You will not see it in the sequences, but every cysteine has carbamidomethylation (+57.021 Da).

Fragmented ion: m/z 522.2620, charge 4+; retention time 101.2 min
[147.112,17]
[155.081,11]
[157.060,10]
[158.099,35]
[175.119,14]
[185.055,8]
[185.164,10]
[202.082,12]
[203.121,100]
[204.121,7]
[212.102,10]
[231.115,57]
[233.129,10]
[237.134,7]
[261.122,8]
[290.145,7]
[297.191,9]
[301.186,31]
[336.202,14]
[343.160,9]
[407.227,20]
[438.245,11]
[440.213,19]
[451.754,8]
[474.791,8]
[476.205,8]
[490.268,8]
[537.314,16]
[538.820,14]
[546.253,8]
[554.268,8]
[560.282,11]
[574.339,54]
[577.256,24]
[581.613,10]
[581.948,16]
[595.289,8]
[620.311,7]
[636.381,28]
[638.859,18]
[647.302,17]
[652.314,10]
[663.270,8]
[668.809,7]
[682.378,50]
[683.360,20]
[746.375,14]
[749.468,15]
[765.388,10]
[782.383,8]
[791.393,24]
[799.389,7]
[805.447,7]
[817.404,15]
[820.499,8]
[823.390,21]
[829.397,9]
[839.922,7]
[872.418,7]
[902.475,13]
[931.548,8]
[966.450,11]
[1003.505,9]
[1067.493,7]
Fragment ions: 147.112 is y1, 203.121 is a2, 212.102 is int(PGG), 231.115 is b2, 343.160 is int(GGID), 407.227 is y3, 440.213 is int(PGGID), 554.268 is y4, 581.613 is y15+++, 581.948 is y15+++ iso1, 620.311 is b12-H2O++, 652.314 is y10++, 765.388 is b8-H2O, 791.393 is y14-CH4SO++, 823.390 is y14++, 829.397 is y6, 966.450 is y7, 1067.493 is y8
Sequence: MVIPGGIDVHTHFQM(+15.99)PYK - 0.99
Intensity explained: 37% | Bond coverage: 10 of 17 | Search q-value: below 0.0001 | Source protein: Dihydropyrimidinase-related protein 3 (Dpysl3, Q62188) | Location: 64-81 | Protein's organism: Mus musculus | Observed mass: 2085.019 Da | Stretches of unproven order: M1-V2, G5-D8, V9-H10, F13-Q14, P16-Y17
Likely co-fragmented peptide: TPYLGDVAIVVHPGK, charge 3, m/z 522.63; its peaks: 301.186 is y3, 438.245 is y4, 537.314 is y5, 636.381 is y6, 647.302 is b6, 749.468 is y7, 817.404 is b8, 820.499 is y8

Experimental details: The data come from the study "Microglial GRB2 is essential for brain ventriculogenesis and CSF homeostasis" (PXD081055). The analysed material came from Mus musculus. Conditions of this sample: material: whole brain; genotype: microglia-specific Grb2 knockout (Cx3cr1-Cre Grb2 fl/fl); health: hydrocephalus. The sample was digested using trypsin. Mass spectrometer: Q Exactive Plus. Fragmentation method: HCD.